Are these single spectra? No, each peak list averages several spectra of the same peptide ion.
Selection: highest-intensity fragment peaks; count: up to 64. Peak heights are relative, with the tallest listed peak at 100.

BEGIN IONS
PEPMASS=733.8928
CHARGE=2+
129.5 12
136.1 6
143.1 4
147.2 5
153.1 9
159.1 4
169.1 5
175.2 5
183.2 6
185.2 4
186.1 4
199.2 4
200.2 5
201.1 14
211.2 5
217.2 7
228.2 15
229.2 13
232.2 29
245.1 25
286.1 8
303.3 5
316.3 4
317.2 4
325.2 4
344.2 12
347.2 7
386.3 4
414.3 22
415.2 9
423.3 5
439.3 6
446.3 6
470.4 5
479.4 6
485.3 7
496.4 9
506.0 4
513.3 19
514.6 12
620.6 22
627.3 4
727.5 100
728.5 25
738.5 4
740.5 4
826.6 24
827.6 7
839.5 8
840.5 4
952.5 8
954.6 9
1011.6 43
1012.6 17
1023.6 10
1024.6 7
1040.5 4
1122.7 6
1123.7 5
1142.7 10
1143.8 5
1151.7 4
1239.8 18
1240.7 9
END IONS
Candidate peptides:
* INPMGQVPAIVDGR, firm
Modified residues: none
Chemical formula: C63H107N19O19S
Share of listed intensity explained: 59%
Order not shown by the fragments: I1-N2, P8-I10
Peak identities: 175.2 = y1 | 200.2 = a2 | 211.2 = b2-NH3 | 228.2 = b2 | 232.2 = y2 | 325.2 = b3 | 347.2 = y3 | 439.3 = b4-NH3 | 446.3 = y4 | 485.3 = a5 | 496.4 = b5-NH3 | 513.3 = b5 | 620.6 = y12++ | 727.5 = y7 | 728.5 = y7 isotope | 740.5 = b7 | 826.6 = y8 | 827.6 = y8 isotope | 954.6 = y9 | 1011.6 = y10 | 1012.6 = y10 isotope | 1142.7 = y11 | 1143.8 = y11 isotope | 1239.8 = y12 | 1240.7 = y12 isotope

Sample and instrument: This sample is of Zea mays origin. Ion dissociation was performed by HCD. Fragment tolerance: 0.5 m/z.